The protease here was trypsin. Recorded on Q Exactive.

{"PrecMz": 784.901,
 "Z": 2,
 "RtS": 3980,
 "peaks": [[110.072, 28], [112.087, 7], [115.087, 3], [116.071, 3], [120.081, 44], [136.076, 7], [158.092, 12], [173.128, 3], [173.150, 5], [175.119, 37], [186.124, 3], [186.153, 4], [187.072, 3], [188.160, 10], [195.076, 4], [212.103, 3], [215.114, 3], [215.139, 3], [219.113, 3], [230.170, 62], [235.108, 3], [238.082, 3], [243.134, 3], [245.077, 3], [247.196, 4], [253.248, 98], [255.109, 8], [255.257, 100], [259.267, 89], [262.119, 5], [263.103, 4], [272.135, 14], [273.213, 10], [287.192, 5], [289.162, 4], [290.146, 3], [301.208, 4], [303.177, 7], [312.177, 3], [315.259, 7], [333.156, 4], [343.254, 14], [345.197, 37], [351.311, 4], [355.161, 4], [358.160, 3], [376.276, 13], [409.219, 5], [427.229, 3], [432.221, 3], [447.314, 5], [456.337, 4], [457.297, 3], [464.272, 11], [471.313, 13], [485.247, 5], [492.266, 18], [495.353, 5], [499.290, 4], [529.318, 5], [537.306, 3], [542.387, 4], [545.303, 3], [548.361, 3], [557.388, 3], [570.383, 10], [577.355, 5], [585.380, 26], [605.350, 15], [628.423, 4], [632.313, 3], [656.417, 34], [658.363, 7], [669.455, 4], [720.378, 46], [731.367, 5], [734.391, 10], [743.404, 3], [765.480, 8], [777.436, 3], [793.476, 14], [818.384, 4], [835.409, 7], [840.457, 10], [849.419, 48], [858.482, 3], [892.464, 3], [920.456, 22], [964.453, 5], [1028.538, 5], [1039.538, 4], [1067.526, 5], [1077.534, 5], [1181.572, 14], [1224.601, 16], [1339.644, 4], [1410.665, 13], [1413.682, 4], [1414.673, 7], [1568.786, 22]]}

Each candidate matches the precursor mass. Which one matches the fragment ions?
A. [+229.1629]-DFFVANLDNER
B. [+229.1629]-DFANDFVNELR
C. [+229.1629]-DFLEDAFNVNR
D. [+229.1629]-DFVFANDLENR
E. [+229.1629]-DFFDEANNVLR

Answer: C, [+229.1629]-DFLEDAFNVNR.

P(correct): 99%
Peak labels: 230.170 tag ion, 849.419 b5+, 720.378 y6+, 120.081 immonium F, 345.197 b1+, 175.119 y1+, 1568.786 precursor+, 920.456 b6+, 492.266 b2+, 1224.601 y10+, 605.350 b3+, 1181.572 b8+, 272.135 y2-NH3+, 158.092 y1-NH3+, 464.272 a2+, 734.391 b4+, 835.409 y7+, 112.087 immonium R-NH3, 1067.526 b7+, 964.453 y8+, 1077.534 y9+, 577.355 a3+, 485.247 y4-NH3+, 333.156 internal AFN, 289.162 y2+, 818.384 y7-NH3+, 432.221 internal AFNV, 632.313 y5-NH3+, 358.160 internal LED, 892.464 a6+